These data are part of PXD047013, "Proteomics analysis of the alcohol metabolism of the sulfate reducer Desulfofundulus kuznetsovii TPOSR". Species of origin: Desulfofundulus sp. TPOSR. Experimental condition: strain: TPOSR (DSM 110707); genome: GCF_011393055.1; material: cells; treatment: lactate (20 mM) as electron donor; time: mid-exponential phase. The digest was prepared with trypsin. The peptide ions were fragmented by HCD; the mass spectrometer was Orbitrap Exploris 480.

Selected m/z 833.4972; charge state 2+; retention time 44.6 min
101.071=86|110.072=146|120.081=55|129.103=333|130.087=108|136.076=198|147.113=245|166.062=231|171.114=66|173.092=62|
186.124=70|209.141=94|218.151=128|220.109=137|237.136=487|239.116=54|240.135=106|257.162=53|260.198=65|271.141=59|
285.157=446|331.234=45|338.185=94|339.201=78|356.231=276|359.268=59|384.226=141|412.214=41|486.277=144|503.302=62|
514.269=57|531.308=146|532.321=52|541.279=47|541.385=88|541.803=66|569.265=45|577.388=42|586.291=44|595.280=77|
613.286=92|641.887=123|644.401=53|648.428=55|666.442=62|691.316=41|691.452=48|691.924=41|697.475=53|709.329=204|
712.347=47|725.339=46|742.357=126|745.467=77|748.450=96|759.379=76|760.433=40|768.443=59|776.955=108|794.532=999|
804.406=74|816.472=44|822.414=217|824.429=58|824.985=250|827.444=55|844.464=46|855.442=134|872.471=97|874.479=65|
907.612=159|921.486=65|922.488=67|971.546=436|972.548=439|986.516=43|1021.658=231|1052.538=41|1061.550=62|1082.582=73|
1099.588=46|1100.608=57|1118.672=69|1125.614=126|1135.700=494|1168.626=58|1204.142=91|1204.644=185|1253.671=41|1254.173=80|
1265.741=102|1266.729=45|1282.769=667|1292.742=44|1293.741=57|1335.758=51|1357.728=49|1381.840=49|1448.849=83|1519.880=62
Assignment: LGNVFNNIPRPLLAK
Est. probability: 99%
Elemental formula: C77H128N22O19
Monoisotopic mass: 1664.9726 Da
Precursor error: +4.3 ppm
Cleavages seen: 13 of 14
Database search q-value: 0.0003
Protein match: DRTGG domain-containing protein (SAMN02745219_01242, A0A1M6EMC6)
Measured neutral mass: 1664.980 Da
Peptide ends: one end was not made by the enzyme
Marked peaks: 120.081 immonium F, 129.103 y1-H2O, 130.087 y1-NH3, 147.113 y1, 171.114 b2, 218.151 y2, 257.162 a3, 271.141 int GNV, 285.157 b3, 331.234 y3, 356.231 a4, 384.226 b4, 514.269 b5-NH3, 577.388 int PRPLL, 641.887 y11(2+), 697.475 y6, 742.357 b7-NH3, 748.450 y13(2+), 759.379 b7, 768.443 y14-NH3(2+), 776.955 y14(2+), 794.532 y7, 824.985 precursor-NH3(2+), 855.442 b8-NH3, 872.471 b8, 907.612 y8, 1021.658 y9, 1118.672 y10-NH3, 1125.614 b10, 1135.700 y10, 1265.741 y11-NH3, 1282.769 y11, 1335.758 b12, 1381.840 y12, 1448.849 b13, 1519.880 b14